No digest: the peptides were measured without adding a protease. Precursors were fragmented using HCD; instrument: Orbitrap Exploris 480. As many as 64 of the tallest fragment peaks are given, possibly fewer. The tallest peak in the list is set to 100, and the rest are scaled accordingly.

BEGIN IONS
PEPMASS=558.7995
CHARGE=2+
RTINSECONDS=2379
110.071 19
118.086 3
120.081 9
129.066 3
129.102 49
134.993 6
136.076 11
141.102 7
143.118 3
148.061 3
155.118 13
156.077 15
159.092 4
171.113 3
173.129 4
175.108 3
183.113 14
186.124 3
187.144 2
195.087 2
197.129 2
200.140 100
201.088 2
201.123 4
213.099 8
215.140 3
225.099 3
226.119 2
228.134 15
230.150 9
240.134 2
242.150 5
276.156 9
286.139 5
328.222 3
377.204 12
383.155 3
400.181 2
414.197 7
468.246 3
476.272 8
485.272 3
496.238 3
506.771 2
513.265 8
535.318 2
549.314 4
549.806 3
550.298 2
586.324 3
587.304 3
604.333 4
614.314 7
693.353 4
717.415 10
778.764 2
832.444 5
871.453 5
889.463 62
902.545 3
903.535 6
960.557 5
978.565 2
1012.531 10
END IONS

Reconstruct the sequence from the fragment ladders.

The neutral mass of the precursor (m/z 558.7995, 2+) is 1115.584 Da.

From the C-terminus, the y series, with water plus one proton (19.018) as its origin:
y1 148.061: +129.043 = E
y2 276.156: +128.095 = K
y3 377.204: +101.048 = T
y4 476.272: +99.068 = V
y5 604.333: +128.061 = Q
y6 717.415: +113.082 = L/I
y7 832.444: +115.029 = D
y8 889.463: +57.019 = G
Gap between the last y ion and the whole peptide (MH+): 227.13 = a gap that could be A + R, or L/I + N, or Q + V

We read the b series from the N-terminus, starting from a proton (1.007):
b2 228.134: +227.127 = a gap that could be A + R, or L/I + N, or Q + V
b4 400.181: +172.047 = a gap that could be D + G
b5 513.265: +113.084 = L/I

What the steps support is <227.127>GDLQVTKE; they leave the rest open. Each L may be isoleucine.

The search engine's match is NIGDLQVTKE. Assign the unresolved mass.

NI accounts for the 227.127 gap (calc. 227.127).
Calculated mass 1115.582 Da; observed 1115.584 Da.

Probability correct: 0.99
Fragment ions:
143.118	int. IG-CO
148.061	y1
171.113	int. IG
173.129	int. VT-CO
183.113	int. VT-H2O
200.140	a2
201.123	int. VT
228.134	b2
230.150	int. TK
242.150	int. LQ
276.156	y2
286.139	int. IGD
377.204	y3
383.155	b4-NH3
400.181	b4
414.197	int. GDLQ
476.272	y4
485.272	b9^2
496.238	b5-NH3
513.265	b5
586.324	y5-H2O
587.304	y5-NH3
604.333	y5
717.415	y6
832.444	y7
871.453	y8-H2O
889.463	y8